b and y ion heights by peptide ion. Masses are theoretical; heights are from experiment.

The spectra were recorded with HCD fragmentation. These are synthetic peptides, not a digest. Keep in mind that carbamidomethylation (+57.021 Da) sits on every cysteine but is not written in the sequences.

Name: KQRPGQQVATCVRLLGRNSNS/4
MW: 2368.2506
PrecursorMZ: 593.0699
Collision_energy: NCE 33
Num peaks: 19
106.050 59 y1
348.201 59 b6 2+
412.230 98 b7 2+
461.764 78 b8 2+
497.283 20 b9 2+
558.318 20 y10 2+
634.290 20 y6
638.333 59 y11 2+
653.006 39 y18 3+
688.857 196 y12 2+
695.395 39 b6
705.040 215 y19 3+
724.375 666 y13 2+
747.374 39 y7
747.726 999 y20 3+
773.910 274 y14 2+
823.453 20 b7
837.939 118 y15 2+
979.005 39 y18 2+

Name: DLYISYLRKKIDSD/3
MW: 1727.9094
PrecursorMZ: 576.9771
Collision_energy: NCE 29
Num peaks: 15
229.118 210 b2
392.182 120 b3
431.243 40 y7 2+
487.785 50 y8 2+
505.266 20 b4
569.317 100 y9 2+
576.824 300 b9 2+
612.833 729 y10 2+
669.375 619 y11 2+
750.906 999 y12 2+
807.448 30 y13 2+
861.479 70 y7
974.563 30 y8
1137.626 10 y9
1224.658 30 y10

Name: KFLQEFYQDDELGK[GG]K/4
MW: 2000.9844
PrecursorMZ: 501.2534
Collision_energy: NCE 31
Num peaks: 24
147.113 210 y1
259.160 60 b4 2+
276.171 70 b2
280.182 20 y4 2+
323.682 50 b5 2+
389.255 539 b3
397.216 30 b6 2+
402.217 20 y6 2+
403.863 30 y9 3+
446.272 999 y3
452.886 10 y10 3+
459.730 110 y7 2+
517.313 210 b4
523.759 140 y8 2+
559.356 470 y4
605.291 300 y9 2+
646.356 949 b5
678.825 30 y10 2+
688.399 180 y5
793.424 549 b6
803.426 180 y6
918.453 480 y7
956.488 70 b7
1046.511 80 y8

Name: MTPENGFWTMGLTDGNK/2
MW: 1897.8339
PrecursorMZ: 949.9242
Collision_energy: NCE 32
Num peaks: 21
147.113 130 y1
233.095 200 b2
261.156 110 y2
318.177 500 y3
433.204 290 y4
459.191 20 b4
534.252 589 y5
647.336 140 y6
704.357 819 y7
777.324 30 b7
833.880 749 y15 2+
835.398 649 y8
884.404 60 y16 2+
936.445 999 y9
963.403 60 b8
1122.525 979 y10
1269.593 230 y11
1326.615 410 y12
1440.658 400 y13
1569.700 120 y14
1666.753 210 y15